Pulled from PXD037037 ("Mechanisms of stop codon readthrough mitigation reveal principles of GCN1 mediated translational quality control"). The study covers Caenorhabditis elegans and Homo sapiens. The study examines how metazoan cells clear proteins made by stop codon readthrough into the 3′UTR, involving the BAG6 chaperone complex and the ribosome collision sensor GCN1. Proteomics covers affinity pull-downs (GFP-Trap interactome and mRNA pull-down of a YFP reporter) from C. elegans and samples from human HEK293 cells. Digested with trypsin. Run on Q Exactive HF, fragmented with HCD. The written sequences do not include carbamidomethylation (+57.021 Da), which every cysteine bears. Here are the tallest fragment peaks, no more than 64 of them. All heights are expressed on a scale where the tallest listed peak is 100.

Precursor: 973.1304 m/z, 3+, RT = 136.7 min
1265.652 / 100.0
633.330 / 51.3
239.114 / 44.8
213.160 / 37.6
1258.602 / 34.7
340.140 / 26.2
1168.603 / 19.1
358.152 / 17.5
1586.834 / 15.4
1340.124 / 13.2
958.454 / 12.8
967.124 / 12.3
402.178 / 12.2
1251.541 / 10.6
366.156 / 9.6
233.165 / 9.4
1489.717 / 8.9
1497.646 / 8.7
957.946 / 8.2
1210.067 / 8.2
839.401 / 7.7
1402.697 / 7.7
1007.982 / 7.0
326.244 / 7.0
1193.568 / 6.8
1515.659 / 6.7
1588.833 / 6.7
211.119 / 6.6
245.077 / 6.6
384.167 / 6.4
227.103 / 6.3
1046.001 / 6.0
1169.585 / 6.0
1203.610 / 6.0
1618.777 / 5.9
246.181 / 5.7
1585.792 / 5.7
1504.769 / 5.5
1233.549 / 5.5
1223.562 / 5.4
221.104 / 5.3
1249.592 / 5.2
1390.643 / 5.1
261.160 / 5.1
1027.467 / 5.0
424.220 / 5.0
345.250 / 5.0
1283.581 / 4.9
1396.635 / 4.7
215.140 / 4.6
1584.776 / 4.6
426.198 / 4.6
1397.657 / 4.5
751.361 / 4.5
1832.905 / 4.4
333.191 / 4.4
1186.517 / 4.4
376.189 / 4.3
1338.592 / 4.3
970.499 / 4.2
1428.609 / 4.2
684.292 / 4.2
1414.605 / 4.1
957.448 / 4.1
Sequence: HTYPGGVDEETIESHPPTFETLFGTR (0.99)
Error: +4.4 ppm; Bond coverage: 14 of 25; Source protein: Cuticle collagen 8 (col-8, P18833); Order not shown by the fragments: G5-D8, P17-T18, F19-F23, G24-R26
Ions assigned:
mz,ion
211.119,a(2)
215.140,internal TI
221.104,b(2)-H2O
233.165,internal LF-CO
239.114,b(2)
245.077,internal DE
261.160,internal LF
333.191,y(3)
384.167,b(3)-H2O
402.178,b(3)
426.198,internal PGGVD
633.330,y(11)(2+)
839.401,y(23)(3+)
967.124,precursor-H2O(3+)
970.499,y(8)
1046.001,y(18)(2+)
1168.603,y(10)
1186.517,b(11)
1210.067,y(22)(2+)
1249.592,y(23)-H2O(2+)
1258.602,y(23)(2+)
1265.652,y(11)
1340.124,y(24)(2+)
1390.643,y(25)(2+)
1402.697,y(12)
1428.609,b(13)
1489.717,y(13)
1497.646,b(14)-H2O
1515.659,b(14)
1618.777,y(14)
1832.905,y(16)